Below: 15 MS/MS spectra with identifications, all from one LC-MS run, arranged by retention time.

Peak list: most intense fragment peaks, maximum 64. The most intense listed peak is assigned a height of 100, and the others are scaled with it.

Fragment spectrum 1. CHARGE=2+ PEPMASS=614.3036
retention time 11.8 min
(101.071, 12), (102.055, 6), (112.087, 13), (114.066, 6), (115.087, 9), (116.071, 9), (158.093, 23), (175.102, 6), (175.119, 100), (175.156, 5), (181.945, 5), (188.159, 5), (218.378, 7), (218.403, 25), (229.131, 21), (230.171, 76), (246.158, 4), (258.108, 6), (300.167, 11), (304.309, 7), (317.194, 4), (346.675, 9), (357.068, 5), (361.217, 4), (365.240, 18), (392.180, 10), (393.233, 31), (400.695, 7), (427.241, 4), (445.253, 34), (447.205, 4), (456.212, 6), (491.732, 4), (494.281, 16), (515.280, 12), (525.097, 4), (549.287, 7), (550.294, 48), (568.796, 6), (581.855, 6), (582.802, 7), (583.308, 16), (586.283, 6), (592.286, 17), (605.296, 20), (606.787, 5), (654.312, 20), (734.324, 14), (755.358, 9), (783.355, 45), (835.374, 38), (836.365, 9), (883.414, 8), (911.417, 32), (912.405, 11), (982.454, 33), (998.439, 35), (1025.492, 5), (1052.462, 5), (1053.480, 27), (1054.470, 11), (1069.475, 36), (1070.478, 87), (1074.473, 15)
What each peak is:
- y(1) +R, 175.119
- y(2) +A, 246.158
- y(3) +A, 317.194
- y(4) +Q, 445.253
- y(6) +C[Carbamidomethyl]E, 734.324
- y(7) +T, 835.374
- b(1) +[TMT6plex]-Y, 393.233
- b(2) +T, 494.281
- b(3) +C[Carbamidomethyl], 654.312
- b(4) +E, 783.355
- b(5) +Q, 911.417
- b(6) +A, 982.454
- b(7) +A, 1053.480
- y(1)-NH3, 158.093
- y(2)-NH3, 229.131
- y(3)-NH3, 300.167
- y(4)-H2O, 427.241
- a(1), 365.240
- a(4), 755.358
- a(5), 883.414
- a(7), 1025.492
- prec-H2O++, 605.296
- int. EQ, 258.108
- imm. Q, 101.071
- imm. E, 102.055
- imm. R-NH3, 112.087
- tag ion, 230.171
Interpretation: [TMT6plex]-YTC[Carbamidomethyl]EQAAR
How sure: 0.99
Alternative assignments: none
Theoretical neutral mass: 1226.5917 Da; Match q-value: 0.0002; From protein: calcium/calmodulin-dependent protein kinase (Camk1d, A6JLY7)

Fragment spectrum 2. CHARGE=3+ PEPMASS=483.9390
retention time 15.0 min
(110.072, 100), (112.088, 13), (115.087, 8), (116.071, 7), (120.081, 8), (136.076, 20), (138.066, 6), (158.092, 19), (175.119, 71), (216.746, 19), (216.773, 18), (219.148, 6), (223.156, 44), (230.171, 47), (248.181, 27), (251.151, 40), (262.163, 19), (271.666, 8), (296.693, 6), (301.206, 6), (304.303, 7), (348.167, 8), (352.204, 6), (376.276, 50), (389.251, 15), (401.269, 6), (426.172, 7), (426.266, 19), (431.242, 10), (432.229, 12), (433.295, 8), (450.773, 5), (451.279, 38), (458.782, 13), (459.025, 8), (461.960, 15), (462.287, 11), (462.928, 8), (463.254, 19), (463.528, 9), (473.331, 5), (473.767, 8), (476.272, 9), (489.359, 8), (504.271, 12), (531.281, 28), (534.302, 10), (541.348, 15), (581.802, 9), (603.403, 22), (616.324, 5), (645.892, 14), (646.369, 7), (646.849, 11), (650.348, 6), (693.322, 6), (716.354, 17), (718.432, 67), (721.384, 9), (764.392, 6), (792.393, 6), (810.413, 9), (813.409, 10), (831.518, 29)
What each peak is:
- y(1) +R, 175.119
- y(3) +TL, 389.251
- y(4) +D, 504.271
- y(6) +PD, 716.354
- y(7) +P, 813.409
- b(6), 831.518
- b(7)++ +D, 473.767
- b(8)++ +D, 531.281
- b(9)++ +T, 581.802
- y(1)-NH3, 158.092
- b(2)-NH3, 426.266
- b(3)-NH3++, 262.163
- imm. R-NH3, 112.088
- tag ion, 230.171
Interpretation: [TMT6plex]-GRPPPPDDTLR
How sure: 0.99
Alternative assignments: none
Theoretical neutral mass: 1448.7939 Da; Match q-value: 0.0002; From protein: Pleckstrin homology domain-containing family H member 3 (Plekhh3, Q3B7L1)

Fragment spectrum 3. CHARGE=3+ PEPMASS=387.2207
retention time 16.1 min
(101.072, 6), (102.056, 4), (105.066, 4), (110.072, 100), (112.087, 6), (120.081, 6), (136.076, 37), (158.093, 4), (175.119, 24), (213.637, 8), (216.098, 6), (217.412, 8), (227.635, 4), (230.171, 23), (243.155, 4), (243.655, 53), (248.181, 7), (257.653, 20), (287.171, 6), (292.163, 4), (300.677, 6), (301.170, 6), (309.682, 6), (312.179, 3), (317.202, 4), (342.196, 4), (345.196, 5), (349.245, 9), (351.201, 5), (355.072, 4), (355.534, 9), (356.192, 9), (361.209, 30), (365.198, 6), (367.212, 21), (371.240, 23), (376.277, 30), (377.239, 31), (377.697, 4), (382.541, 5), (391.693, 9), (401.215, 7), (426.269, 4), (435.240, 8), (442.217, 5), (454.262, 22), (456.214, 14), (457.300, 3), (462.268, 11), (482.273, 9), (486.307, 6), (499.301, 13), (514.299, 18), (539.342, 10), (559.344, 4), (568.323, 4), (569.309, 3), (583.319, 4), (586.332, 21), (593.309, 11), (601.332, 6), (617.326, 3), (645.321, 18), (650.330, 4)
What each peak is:
- y(1) +R, 175.119
- y(4) +STV, 462.268
- y(5) +M, 593.309
- b(1) +[TMT6plex]-S, 317.202
- b(2) +H, 454.262
- b(2)++, 227.635
- y(1)-NH3, 158.093
- a(2), 426.269
- imm. H, 110.072
- imm. R-NH3, 112.087
- tag ion, 230.171
Interpretation: [TMT6plex]-SHLMSTVR
How sure: 0.99
Alternative assignments: none
Theoretical neutral mass: 1158.6382 Da; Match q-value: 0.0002; From protein: Folliculin (Flcn, Q76JQ2)

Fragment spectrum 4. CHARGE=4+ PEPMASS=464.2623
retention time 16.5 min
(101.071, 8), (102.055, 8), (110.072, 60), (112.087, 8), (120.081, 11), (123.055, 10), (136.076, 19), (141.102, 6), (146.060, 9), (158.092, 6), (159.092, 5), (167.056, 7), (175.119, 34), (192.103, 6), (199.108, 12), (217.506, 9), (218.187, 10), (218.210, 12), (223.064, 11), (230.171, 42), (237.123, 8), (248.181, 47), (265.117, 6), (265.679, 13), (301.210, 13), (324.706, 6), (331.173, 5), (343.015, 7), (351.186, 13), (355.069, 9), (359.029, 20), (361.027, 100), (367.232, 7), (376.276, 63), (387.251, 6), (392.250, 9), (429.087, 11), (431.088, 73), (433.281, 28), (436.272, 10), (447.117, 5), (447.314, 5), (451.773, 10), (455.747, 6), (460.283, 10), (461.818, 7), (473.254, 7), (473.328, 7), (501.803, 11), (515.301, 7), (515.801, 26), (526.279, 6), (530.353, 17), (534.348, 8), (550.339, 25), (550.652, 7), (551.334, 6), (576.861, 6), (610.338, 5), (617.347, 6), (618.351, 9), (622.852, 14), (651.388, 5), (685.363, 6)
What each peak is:
- y(1) +K[TMT6plex], 376.276
- y(3) +SM[Oxidation], 610.338
- b(3)++ +[TMT6plex]-GK[TMT6plex]E, 387.251
- b(4)++ +E, 451.773
- b(5)++ +Q, 515.801
- b(7)++ +VD, 622.852
- imm. Q, 101.071
- imm. E, 102.055
- tag ion, 230.171
Interpretation: [TMT6plex]-GK[TMT6plex]EEQVDSM[Oxidation]K[TMT6plex]
How sure: 0.90
Alternative assignments: none
Theoretical neutral mass: 1853.0173 Da; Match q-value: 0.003; From protein: Kinectin 1 (Ktn1, A0A8I6A4W2)

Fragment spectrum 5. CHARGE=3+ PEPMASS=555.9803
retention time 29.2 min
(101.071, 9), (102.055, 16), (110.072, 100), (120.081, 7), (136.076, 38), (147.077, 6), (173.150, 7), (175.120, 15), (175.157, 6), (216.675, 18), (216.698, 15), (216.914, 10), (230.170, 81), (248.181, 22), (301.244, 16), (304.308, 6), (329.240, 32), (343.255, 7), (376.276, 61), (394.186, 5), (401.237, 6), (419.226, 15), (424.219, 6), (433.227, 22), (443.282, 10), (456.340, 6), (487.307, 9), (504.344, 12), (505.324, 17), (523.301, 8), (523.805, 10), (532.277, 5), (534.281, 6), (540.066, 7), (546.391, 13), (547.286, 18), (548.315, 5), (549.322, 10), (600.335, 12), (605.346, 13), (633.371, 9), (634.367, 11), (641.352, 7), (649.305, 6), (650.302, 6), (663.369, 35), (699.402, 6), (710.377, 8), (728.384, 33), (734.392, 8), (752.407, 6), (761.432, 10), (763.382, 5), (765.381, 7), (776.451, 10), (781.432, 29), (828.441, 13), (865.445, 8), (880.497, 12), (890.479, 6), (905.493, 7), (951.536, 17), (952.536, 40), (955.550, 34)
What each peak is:
- y(1) +K[TMT6plex], 376.276
- y(3) +GL, 546.391
- b(3) +[TMT6plex]-QNQ, 600.335
- b(4) +V, 699.402
- b(5) +E, 828.441
- imm. Q, 101.071
- imm. E, 102.055
- imm. Y, 136.076
- tag ion, 230.170
Interpretation: [TMT6plex]-QNQVEYEGLK[TMT6plex]
How sure: 0.90
Alternative assignments: none
Theoretical neutral mass: 1664.9139 Da; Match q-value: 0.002; From protein: BICD cargo adaptor 1 (Bicd1, A0A8I5ZKI9)

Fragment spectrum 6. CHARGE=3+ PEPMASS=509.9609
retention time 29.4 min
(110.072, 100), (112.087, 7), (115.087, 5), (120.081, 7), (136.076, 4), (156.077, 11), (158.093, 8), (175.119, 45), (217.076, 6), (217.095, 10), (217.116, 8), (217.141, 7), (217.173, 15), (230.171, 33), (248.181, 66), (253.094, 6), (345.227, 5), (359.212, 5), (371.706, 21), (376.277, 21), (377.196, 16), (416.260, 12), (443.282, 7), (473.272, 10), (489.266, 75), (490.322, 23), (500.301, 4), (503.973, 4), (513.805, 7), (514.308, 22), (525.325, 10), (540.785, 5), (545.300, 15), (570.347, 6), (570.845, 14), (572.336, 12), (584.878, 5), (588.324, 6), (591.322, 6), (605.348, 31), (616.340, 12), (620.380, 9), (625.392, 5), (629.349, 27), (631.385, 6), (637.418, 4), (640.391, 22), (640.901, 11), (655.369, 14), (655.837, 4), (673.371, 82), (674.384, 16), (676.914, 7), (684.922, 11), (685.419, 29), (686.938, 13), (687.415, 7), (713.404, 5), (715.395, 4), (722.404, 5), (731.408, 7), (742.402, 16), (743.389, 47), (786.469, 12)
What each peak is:
- y(1) +K[TMT6plex], 376.277
- y(2) +N, 490.322
- y(3) +D, 605.348
- y(4) +H, 742.402
- y(4)++, 371.706
- b(2) +[TMT6plex]-GW, 473.272
- b(3) +V, 572.336
- b(5) +TI, 786.469
- y(3)-NH3, 588.324
- b(4)-H2O, 655.369
- imm. H, 110.072
- tag ion, 230.171
Interpretation: [TMT6plex]-GWVTIHDNK[TMT6plex]
How sure: 0.99
Alternative assignments: none
Theoretical neutral mass: 1526.8611 Da; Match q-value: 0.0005; From protein: ATP-binding cassette, subfamily A (ABC1), member 8a (Abca8a, D3ZCF8)

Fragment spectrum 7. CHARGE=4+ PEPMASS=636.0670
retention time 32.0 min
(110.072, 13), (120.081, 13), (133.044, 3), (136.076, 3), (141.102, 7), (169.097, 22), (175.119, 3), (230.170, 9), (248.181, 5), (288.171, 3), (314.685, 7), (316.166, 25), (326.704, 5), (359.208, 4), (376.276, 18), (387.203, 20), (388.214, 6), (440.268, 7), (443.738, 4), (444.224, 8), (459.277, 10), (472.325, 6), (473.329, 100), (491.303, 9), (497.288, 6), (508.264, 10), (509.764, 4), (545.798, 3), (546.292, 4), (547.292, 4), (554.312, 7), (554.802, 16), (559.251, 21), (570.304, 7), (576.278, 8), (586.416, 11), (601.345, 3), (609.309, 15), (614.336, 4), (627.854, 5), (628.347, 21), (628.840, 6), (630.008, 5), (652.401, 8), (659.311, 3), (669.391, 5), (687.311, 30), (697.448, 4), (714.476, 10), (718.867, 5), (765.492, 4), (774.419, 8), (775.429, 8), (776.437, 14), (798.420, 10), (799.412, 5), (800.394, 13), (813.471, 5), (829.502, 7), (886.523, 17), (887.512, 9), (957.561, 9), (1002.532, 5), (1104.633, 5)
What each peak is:
- y(1) +K[TMT6plex], 376.276
- y(5), 776.437
- y(11)++, 718.867
- b(3) +[TMT6plex]-NPE, 570.304
- b(5) +VE, 798.420
- imm. H, 110.072
- imm. F, 120.081
- imm. C(cam), 133.044
- imm. Y, 136.076
- tag ion, 230.170
Interpretation: [TMT6plex]-NPEVEFC[Carbamidomethyl]GYTTTHPSESK[TMT6plex]
How sure: 0.90
Alternative assignments: none
Theoretical neutral mass: 2540.2259 Da; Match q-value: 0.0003; From protein: DNA-directed RNA polymerases I and III subunit RPAC2 (Polr1d, A0A8I6AK96)
Probable co-eluting peptide: [TMT6plex]-TSELNLDQFHDK[TMT6plex], 3+, precursor 635.68. Ions: y(2) 491.303, b(3) 547.292, b(5) 774.419, y(4) 775.429, b(7) 1002.532

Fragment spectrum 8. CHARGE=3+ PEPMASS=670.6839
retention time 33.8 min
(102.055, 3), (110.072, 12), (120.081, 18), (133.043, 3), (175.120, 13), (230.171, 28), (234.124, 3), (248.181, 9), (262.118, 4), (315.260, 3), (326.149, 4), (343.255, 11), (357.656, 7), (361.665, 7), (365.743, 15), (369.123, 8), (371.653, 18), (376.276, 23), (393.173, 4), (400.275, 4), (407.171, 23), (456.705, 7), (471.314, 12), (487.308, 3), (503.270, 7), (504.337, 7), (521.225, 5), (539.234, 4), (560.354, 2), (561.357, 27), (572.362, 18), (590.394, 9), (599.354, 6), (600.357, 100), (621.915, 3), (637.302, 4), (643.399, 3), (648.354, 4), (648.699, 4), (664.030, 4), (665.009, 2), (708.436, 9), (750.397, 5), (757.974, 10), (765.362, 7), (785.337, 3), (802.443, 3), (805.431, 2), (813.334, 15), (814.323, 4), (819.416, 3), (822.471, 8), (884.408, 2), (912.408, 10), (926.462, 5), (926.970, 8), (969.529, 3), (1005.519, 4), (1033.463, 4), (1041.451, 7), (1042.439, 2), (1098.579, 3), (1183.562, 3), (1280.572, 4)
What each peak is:
- y(1) +R, 175.120
- y(4)++ +K[TMT6plex]PT, 365.743
- y(6)++ +C[Carbamidomethyl]D, 503.270
- b(4), 648.354
- b(7) +LED, 1005.519
- b(9) +C[Carbamidomethyl]D, 1280.572
- b(10)++ +K[TMT6plex], 819.416
- prec-NH3+++, 665.009
- imm. E, 102.055
- imm. F, 120.081
- imm. C(cam), 133.043
- tag ion, 230.171
Interpretation: [TMT6plex]-DFVGLEDC[Carbamidomethyl]DK[TMT6plex]PTR
How sure: 0.90
Alternative assignments: none
Theoretical neutral mass: 2009.0294 Da; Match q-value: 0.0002; From protein: Intraflagellar transport protein 140 homolog (Ift140, F1LY69)

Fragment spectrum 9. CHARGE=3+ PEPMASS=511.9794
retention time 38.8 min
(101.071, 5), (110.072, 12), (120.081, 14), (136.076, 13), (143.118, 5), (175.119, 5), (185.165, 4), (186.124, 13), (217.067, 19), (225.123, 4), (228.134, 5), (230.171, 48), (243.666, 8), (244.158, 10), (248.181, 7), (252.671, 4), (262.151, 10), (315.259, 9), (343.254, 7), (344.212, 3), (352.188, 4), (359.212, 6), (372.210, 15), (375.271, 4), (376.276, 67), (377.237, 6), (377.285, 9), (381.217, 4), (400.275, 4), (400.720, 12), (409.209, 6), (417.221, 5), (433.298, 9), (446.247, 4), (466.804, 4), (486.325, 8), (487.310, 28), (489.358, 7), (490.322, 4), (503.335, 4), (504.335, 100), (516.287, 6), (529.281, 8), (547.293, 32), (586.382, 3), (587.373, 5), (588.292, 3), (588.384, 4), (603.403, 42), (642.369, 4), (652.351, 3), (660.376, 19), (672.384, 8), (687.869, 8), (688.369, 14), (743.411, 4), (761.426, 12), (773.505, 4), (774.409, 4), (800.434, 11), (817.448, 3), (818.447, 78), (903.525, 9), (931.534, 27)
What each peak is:
- y(1) +K[TMT6plex], 376.276
- y(2) +Q, 504.335
- y(2)++, 252.671
- y(3) +V, 603.403
- y(5) +GL, 773.505
- b(1) +[TMT6plex]-E, 359.212
- b(2) +S, 446.247
- b(3) +T, 547.293
- b(4) +L, 660.376
- b(5) +T, 761.426
- b(6) +G, 818.447
- b(7) +L, 931.534
- y(2)-H2O, 486.325
- y(2)-NH3, 487.310
- y(2)-NH3++, 244.158
- y(3)-NH3, 586.382
- b(3)-H2O, 529.281
- b(4)-H2O, 642.369
- b(5)-H2O, 743.411
- b(6)-H2O, 800.434
- int. VQ, 228.134
- imm. Q, 101.071
- tag ion, 230.171
Interpretation: [TMT6plex]-ESTLTGLVQK[TMT6plex]
How sure: 0.99
Alternative assignments: none
Theoretical neutral mass: 1532.9180 Da; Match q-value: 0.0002; From protein: Calcium uptake protein 2, mitochondrial (Micu2, F1LMJ8)

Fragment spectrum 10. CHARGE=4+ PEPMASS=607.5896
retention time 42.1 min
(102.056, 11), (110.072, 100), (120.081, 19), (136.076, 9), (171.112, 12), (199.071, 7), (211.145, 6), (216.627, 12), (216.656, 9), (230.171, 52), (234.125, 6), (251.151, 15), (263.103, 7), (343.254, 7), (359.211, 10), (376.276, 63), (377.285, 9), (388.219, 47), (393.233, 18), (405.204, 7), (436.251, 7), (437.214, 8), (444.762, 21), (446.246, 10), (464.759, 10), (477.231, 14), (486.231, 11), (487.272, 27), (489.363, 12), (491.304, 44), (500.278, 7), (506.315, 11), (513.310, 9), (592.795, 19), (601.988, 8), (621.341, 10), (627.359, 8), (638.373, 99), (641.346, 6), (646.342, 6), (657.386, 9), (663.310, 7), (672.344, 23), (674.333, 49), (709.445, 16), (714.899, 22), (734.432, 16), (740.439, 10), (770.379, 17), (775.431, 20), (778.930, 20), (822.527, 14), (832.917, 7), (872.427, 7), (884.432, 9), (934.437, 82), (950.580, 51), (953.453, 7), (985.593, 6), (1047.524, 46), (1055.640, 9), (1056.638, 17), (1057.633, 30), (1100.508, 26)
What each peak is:
- y(1) +K[TMT6plex], 376.276
- y(10)++, 714.899
- y(12)++ +GA, 778.930
- b(3) +[TMT6plex]-DYL, 621.341
- b(4) +L, 734.432
- b(5)++ +H, 436.251
- b(6)++ +G, 464.759
- b(7)++ +A, 500.278
- imm. E, 102.056
- imm. H, 110.072
- imm. Y, 136.076
- tag ion, 230.171
Interpretation: [TMT6plex]-DYLLHGAPGEIREELEK[TMT6plex]
How sure: 0.85
Alternative assignments: none
Theoretical neutral mass: 2426.3211 Da; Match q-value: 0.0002; From protein: Divergent protein kinase domain 1A (Dipk1a, B2RYE8)
Probable co-eluting peptide: [TMT6plex]-ESPEFDLHFDK[TMT6plex], 3+, precursor 607.99. Ions: b(2) 446.246, y(2) 491.304, y(3) 638.373, b(4) 672.344, y(4) 775.431, b(6) 934.437, b(7) 1047.524

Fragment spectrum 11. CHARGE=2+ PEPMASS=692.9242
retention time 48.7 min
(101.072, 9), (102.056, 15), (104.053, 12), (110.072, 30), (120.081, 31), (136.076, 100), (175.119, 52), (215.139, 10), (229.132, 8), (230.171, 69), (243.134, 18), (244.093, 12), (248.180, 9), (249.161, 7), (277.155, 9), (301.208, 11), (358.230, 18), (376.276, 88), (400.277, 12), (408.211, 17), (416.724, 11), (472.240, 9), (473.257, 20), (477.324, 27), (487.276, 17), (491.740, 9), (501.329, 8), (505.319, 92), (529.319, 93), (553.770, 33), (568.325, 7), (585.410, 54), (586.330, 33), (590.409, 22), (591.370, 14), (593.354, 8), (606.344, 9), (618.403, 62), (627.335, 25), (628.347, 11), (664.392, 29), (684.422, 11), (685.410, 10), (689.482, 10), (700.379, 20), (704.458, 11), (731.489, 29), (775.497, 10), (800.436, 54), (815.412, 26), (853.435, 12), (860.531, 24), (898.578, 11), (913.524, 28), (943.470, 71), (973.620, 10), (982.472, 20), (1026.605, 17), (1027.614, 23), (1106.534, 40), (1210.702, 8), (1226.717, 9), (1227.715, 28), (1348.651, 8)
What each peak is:
- y(1) +R, 175.119
- y(5), 585.410
- y(8) +VVD, 898.578
- y(9) +E, 1027.614
- b(1) +[TMT6plex]-Q, 358.230
- b(2) +E, 487.276
- b(4) +VV, 685.410
- b(5) +D, 800.436
- b(6) +L, 913.524
- b(7) +L, 1026.605
- y(2)-NH3, 229.132
- b(3)-H2O, 568.325
- imm. Q, 101.072
- imm. E, 102.056
- tag ion, 230.171
Interpretation: [TMT6plex]-QEVVDLLLAR
How sure: 0.99
Alternative assignments: none
Theoretical neutral mass: 1383.8289 Da; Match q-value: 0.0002
Probable co-eluting peptide: [TMT6plex]-DQLNDQYLELLEK[TMT6plex], 3+, precursor 693.72. Ions: y(1) 376.276, b(2) 473.257, y(2) 505.319, y(3) 618.403, b(4) 700.379, y(4) 731.489, b(5) 815.412, y(5) 860.531, b(6) 943.470, y(6) 973.620, b(7) 1106.534

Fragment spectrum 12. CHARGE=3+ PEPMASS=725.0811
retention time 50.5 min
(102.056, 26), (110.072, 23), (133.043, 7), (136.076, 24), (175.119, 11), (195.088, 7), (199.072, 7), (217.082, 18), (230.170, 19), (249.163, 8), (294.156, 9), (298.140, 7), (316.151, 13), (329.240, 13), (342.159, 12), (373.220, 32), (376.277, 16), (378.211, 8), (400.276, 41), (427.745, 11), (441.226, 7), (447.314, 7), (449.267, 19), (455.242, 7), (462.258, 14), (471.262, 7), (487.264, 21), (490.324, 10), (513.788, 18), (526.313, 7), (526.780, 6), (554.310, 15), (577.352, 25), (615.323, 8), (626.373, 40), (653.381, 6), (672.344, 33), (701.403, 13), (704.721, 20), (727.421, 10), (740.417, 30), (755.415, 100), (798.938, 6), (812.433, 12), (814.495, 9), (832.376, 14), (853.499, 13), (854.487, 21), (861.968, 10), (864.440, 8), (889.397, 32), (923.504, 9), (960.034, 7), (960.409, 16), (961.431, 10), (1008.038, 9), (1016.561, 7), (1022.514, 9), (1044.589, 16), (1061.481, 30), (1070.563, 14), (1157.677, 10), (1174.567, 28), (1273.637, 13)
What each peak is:
- y(1) +K[TMT6plex], 376.277
- y(2) +N, 490.324
- y(3) +S, 577.352
- y(4) +Y, 740.417
- y(5) +L, 853.499
- y(6) +Y, 1016.561
- b(4), 701.403
- b(5) +L, 814.495
- b(7) +TE, 1044.589
- b(8) +L, 1157.677
- imm. E, 102.056
- imm. Y, 136.076
- tag ion, 230.170
Interpretation: [TMT6plex]-ELTQLTELYLYSNK[TMT6plex]
How sure: 0.99
Alternative assignments: none
Theoretical neutral mass: 2172.2084 Da; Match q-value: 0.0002; From protein: Leucine-rich repeat protein SHOC-2 (Shoc2, Q6AYI5)
Probable co-eluting peptide: [TMT6plex]-VAPEEVSEVIFGHVLTAGC[Carbamidomethyl]GQNPTR, 4+, precursor 724.88. Ions: y(1) 175.119, y(3) 373.220, b(2) 400.276, y(4) 487.264, y(5) 615.323, b(4) 626.373, y(6) 672.344, b(5) 755.415, y(7) 832.376, b(6) 854.487, y(8) 889.397, y(10) 1061.481, b(8) 1070.563, y(11) 1174.567, y(12) 1273.637

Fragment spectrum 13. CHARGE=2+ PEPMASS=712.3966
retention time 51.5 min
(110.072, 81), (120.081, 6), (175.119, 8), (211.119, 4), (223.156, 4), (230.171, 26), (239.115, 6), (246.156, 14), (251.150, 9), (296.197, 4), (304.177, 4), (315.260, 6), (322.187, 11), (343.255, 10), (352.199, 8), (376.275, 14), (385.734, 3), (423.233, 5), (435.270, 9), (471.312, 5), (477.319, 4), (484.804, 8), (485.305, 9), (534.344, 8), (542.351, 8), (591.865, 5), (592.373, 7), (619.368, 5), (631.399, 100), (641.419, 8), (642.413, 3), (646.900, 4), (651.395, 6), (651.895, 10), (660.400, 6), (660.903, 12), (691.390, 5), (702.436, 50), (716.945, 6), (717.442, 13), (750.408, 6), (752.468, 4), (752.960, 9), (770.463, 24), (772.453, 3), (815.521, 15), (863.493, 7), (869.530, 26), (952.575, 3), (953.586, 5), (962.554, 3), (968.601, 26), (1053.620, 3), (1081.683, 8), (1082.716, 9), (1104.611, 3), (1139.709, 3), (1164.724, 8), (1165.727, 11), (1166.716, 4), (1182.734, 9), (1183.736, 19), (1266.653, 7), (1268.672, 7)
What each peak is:
- y(1) +R, 175.119
- y(2) +A, 246.156
- b(1) +[TMT6plex]-L, 343.255
- b(3) +FE, 619.368
- b(4) +M, 750.408
- b(5) +L, 863.493
- b(6) +V, 962.554
- a(1), 315.260
- imm. F, 120.081
- tag ion, 230.171
Interpretation: [TMT6plex]-LFEMLVSEAR
How sure: 0.90
Alternative assignments: none
Theoretical neutral mass: 1422.7744 Da; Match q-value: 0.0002; From protein: FHF complex subunit HOOK-interacting protein 1B (Fhip1b, Q66H54)
Probable co-eluting peptide: [TMT6plex]-LQAVEVVITHLAPGTK[TMT6plex], 3+, precursor 712.11. Ions: y(1) 376.275, b(2) 471.312, y(3) 534.344, b(3) 542.351, y(4) 631.399, b(4) 641.419, y(5) 702.436, b(5) 770.463, y(6) 815.521, b(6) 869.530, y(7) 952.575, b(7) 968.601, y(8) 1053.620, b(8) 1081.683, y(9) 1166.716, b(9) 1182.734

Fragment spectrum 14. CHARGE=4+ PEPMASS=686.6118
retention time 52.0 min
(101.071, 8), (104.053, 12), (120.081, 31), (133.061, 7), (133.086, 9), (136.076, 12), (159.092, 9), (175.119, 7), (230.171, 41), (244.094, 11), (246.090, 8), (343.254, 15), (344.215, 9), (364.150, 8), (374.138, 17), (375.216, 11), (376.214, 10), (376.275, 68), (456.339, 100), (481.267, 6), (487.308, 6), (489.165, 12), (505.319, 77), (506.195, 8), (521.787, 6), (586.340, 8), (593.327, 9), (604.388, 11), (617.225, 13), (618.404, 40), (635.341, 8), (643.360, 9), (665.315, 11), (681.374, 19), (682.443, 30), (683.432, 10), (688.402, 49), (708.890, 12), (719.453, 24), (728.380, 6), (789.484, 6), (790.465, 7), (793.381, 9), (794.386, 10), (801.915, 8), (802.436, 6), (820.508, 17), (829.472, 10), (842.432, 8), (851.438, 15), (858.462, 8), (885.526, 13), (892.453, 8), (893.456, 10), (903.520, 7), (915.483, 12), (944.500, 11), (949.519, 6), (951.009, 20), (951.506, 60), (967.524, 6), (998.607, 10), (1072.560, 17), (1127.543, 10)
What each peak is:
- y(1) +K[TMT6plex], 376.275
- y(2) +E, 505.319
- y(3) +L, 618.404
- y(4) +T, 719.453
- y(5) +T, 820.508
- b(1) +[TMT6plex]-L, 343.254
- b(2) +I, 456.339
- b(4) +PE, 682.443
- b(5) +M[Oxidation], 829.472
- b(6) +D, 944.500
- b(7) +Q, 1072.560
- y(2)-H2O, 487.308
- y(6)-H2O, 949.519
- int. DQ, 244.094
- int. FTD, 364.150
- int. PEM[Oxidation], 374.138
- int. PEM[Oxidation]D, 489.165
- int. PEM[Oxidation]DQ, 617.225
- imm. Q, 101.071
- imm. M, 104.053
- imm. F, 120.081
- tag ion, 230.171
Interpretation: [TMT6plex]-LIPEM[Oxidation]DQIFTDVEM[Oxidation]TTLEK[TMT6plex]
How sure: 0.99
Alternative assignments: none
Theoretical neutral mass: 2742.4113 Da; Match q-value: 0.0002; From protein: Hypoxia up-regulated protein 1 (Hyou1, Q63617)

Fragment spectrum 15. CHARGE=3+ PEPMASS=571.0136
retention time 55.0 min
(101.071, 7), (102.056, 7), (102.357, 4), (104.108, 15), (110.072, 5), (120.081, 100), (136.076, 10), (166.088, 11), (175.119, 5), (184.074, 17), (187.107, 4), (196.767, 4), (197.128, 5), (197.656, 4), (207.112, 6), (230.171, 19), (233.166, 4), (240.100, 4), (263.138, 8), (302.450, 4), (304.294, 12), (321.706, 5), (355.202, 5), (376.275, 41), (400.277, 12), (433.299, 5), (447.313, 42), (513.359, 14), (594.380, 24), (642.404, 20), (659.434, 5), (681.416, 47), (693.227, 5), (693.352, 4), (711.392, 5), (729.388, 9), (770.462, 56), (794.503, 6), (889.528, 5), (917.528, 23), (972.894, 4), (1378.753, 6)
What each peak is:
- y(1) +K[TMT6plex], 376.275
- y(2) +A, 447.313
- y(3) +F, 594.380
- y(4) +S, 681.416
- y(5) +L, 794.503
- b(2) +[TMT6plex]-AV, 400.277
- b(3) +L, 513.359
- b(4) +E, 642.404
- b(5) +Q, 770.462
- b(6) +F, 917.528
- imm. Q, 101.071
- imm. E, 102.056
- imm. F, 120.081
- tag ion, 230.171
Interpretation: [TMT6plex]-AVLEQFLSFAK[TMT6plex]
How sure: 0.99
Alternative assignments: none
Theoretical neutral mass: 1710.0122 Da; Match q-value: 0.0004; From protein: Neurobeachin (Nbea, A0A8I6AP41)

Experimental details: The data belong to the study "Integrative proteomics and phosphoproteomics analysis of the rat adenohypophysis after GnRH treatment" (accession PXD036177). Organism of origin: Rattus norvegicus. Conditions of this sample: material: adenohypophysis; multiplexed conditions: negative control and GnRH (gonadorelin) treated. Digestion protease: trypsin. Measured on Q Exactive HF (HCD).